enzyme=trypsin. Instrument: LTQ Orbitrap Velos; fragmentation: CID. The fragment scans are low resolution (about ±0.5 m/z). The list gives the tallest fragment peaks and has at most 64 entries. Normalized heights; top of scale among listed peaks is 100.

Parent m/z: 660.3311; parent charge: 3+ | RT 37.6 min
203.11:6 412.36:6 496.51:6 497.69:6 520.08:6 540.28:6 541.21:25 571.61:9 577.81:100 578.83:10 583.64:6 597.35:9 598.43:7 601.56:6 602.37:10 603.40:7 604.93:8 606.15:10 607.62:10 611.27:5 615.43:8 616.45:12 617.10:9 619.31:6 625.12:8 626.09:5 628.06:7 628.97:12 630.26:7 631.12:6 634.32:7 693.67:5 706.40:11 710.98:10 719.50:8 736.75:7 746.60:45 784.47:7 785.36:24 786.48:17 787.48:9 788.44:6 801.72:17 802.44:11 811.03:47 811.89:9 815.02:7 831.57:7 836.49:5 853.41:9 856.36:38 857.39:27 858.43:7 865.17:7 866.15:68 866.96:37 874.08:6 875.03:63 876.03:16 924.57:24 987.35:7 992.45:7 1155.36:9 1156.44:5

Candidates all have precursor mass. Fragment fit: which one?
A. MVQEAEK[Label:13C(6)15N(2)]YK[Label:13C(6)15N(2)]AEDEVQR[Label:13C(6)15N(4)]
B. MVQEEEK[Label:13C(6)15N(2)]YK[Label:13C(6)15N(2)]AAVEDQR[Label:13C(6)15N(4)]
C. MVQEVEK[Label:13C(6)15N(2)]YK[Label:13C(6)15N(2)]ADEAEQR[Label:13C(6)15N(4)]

Final answer: A, MVQEAEK[Label:13C(6)15N(2)]YK[Label:13C(6)15N(2)]AEDEVQR[Label:13C(6)15N(4)]. Count of matched b and y ions: 17 for A, 5 for B and 4 for C.

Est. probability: 99%
What each peak is: [(203.11, "a2"), (412.36, "y3"), (577.81, "y14-H2O+++ or y9++"), (710.98, "y11++ or b12-H2O++"), (746.60, "y12++"), (784.47, "b13++"), (785.36, "y6"), (811.03, "y13++"), (856.36, "y7"), (866.15, "y14-H2O++"), (875.03, "y14++"), (924.57, "y15++"), (987.35, "b8"), (992.45, "y8"), (1155.36, "y9"), (1156.44, "y9 isotope")]